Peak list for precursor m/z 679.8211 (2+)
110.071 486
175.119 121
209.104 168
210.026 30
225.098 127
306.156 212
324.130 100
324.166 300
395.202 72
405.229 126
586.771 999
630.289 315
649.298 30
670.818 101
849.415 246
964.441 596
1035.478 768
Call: VSHADSIEDMVR
Confidence in the match: 99%
Mods: none
Molecular formula: C55H91N17O21S
Precursor error: -1.4 ppm
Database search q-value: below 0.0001
Protein match: Formyltetrahydrofolate deformylase (purU-II, Q88N49)
Precursor neutral mass: 1357.628 Da
Ion assignments: 175.12 = y1, 405.23 = y3, 649.30 = y5, 849.42 = y7, 964.44 = y8, 1035.48 = y9, 586.77 = y10^2, 630.29 = y11^2, 324.17 = b3, 395.20 = b4, 306.16 = b3-H2O, 670.82 = precursor-H2O^2, 209.10 = internal HA, 225.10 = internal SH, 324.13 = internal HAD, 110.07 = H immonium

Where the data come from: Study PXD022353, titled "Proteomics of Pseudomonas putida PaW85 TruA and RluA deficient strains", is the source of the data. Species sampled: Pseudomonas putida KT2440. Experimental condition: strain: PaW85 (KT2440 isogenic); material: whole cells; genotype: wild type; medium: M9 glucose + casamino acids; time: mid-log phase. Enzyme: trypsin. Note that the instrument was LTQ Orbitrap XL.